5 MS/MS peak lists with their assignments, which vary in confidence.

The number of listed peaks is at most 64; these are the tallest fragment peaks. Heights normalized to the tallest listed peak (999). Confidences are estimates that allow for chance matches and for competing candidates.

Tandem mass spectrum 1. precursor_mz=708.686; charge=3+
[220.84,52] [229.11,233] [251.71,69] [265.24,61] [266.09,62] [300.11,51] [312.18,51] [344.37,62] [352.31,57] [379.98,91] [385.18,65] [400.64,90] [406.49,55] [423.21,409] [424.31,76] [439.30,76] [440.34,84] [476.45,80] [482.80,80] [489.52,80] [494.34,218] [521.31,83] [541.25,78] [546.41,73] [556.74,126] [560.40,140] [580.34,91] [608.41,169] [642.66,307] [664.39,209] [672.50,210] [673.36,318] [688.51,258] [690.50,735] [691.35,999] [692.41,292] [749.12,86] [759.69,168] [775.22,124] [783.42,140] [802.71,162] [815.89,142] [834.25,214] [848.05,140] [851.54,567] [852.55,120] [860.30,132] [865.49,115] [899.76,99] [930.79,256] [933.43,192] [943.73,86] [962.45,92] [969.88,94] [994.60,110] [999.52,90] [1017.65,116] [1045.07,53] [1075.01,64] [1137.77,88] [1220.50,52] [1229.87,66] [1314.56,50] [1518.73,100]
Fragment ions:
- 851.54: b15++
- 423.21: y3
- 688.51: b6
- 930.79: b8
- 494.34: y4
- 759.69: b13++
- 815.89: b14++
- 560.40: b5
- 1017.65: b9
- 865.49: y7
- 994.60: y8
- 969.88: y16++
- 999.52: b9-H2O
- 476.45: y4-H2O
- 424.31: y3 isotope
- 406.49: y3-NH3
- 300.11: b3
Leading candidate: ADLEMQIESLT(fo)EELAYLK
Assignment confidence: probable
Bond coverage: 11 of 17 | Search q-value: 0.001 | Taxon: Homo sapiens | Order not shown by the fragments: A1-D2, E4-M5, I7-E8, Y16-K18

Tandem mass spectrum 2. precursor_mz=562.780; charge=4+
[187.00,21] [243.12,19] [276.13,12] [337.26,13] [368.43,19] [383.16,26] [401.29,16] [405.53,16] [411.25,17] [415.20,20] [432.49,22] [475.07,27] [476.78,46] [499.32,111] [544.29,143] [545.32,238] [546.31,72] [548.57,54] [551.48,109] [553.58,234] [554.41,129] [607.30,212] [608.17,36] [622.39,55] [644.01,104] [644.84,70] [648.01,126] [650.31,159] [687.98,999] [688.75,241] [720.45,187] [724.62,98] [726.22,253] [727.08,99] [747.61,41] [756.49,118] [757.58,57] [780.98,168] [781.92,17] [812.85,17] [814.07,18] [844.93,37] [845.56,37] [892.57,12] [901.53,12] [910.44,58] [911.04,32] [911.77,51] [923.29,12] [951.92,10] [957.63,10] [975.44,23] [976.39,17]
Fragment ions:
- 687.98: y17+++
- 780.98: y13++
- 648.01: y11++
- 551.48: y4
- 724.62: y12++
- 910.44: y15++
- 622.39: y5
- 844.93: y14++
- 432.49: y11+++
- 187.00: b2
Leading candidate: ADLEMQIESLTEELAYLKK with an aluminium ion in place of three protons (+23.958 Da) (unlocalised)
Assignment confidence: probable
Taxon: Homo sapiens

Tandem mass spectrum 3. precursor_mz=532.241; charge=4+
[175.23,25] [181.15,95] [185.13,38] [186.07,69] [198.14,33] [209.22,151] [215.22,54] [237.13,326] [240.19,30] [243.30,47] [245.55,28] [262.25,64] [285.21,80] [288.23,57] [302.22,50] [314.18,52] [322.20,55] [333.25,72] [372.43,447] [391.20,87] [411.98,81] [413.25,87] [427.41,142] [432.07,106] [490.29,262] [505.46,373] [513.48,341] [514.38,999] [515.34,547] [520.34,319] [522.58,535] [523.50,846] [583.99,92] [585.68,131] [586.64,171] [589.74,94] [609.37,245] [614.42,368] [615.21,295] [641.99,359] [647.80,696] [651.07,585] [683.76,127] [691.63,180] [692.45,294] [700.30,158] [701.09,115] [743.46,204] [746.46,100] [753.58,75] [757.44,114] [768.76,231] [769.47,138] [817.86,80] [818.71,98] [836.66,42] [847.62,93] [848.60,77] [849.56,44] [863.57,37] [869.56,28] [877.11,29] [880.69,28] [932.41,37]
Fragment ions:
- 514.38: b6
- 647.80: b13-H2O++
- 651.07: y12++
- 372.43: y7++
- 692.45: b14++
- 490.29: y4
- 743.46: y7
- 586.64: y11++
- 700.30: y13++
- 769.47: b16++
- 757.44: y14++
- 285.21: b3
- 186.07: b2
- 262.25: y2
- 314.18: a4
- 175.23: y1
Leading candidate: GQVGGDVNVEM(ox)DAAPGVDLSR with an aluminium ion in place of three protons (+23.958 Da); the site is not settled
Assignment confidence: probable
Taxon: Homo sapiens

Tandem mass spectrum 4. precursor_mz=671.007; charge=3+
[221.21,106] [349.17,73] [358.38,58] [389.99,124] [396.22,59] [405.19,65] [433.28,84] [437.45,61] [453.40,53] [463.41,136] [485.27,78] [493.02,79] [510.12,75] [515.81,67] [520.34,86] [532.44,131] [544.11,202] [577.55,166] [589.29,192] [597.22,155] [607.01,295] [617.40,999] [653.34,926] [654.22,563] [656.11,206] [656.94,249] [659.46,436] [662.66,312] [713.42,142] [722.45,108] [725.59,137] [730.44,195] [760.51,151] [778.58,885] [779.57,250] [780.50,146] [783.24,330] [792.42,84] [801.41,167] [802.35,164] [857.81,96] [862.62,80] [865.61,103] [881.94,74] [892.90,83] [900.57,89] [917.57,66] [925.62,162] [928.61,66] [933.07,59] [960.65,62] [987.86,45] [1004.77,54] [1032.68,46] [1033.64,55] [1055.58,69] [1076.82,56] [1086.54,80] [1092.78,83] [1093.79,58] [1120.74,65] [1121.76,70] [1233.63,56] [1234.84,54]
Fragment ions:
- 617.40: b11++
- 778.58: y6
- 779.57: y6 isotope
- 656.94: b12-H2O++
- 544.11: b10++
- 589.29: b5
- 801.41: b7
- 577.55: y9++
- 925.62: y7
- 760.51: y6-H2O or y13-H2O++
- 463.41: y7++
- 389.99: y6++
- 520.34: y8++
- 1086.54: b10
- 862.62: b15++
- 928.61: y16++
- 1233.63: b11
Leading candidate: (+26)-EGNFDLVGNNFPVFFIR
Assignment confidence: unlikely

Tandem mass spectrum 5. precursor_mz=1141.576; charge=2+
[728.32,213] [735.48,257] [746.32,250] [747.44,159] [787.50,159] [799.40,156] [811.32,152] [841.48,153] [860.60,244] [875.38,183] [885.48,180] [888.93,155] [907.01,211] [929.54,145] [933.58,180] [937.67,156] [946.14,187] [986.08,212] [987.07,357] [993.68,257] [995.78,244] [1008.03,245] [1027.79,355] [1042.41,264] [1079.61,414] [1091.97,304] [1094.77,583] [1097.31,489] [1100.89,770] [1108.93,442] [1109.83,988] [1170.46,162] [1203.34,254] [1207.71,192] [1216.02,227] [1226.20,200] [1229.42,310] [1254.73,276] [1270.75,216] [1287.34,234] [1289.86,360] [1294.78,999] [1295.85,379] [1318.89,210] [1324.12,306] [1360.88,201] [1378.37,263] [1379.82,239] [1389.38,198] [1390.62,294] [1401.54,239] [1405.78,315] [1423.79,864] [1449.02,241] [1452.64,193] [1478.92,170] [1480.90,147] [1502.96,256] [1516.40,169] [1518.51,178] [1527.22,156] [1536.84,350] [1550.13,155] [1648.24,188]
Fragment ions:
- 1294.78: y11
- 1423.79: y12
- 1094.77: y9
- 1295.85: y11 isotope
- 1289.86: b11
- 1027.79: y17++
- 1536.84: y13
- 735.48: y6
- 993.68: y8
- 746.32: b6
- 728.32: b6-H2O
- 1207.71: y10
- 1170.46: b10-H2O
- 747.44: b6 isotope
- 841.48: b7-H2O
Leading candidate: (ac)-ADLEM(ox)QIESLTEELAYLKK
Assignment confidence: unlikely

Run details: This sample is of Arabidopsis thaliana origin. Peptides were produced with trypsin as the protease. Which instrument? LTQ Orbitrap Velos. Expect fragment mass errors of up to 0.5 m/z.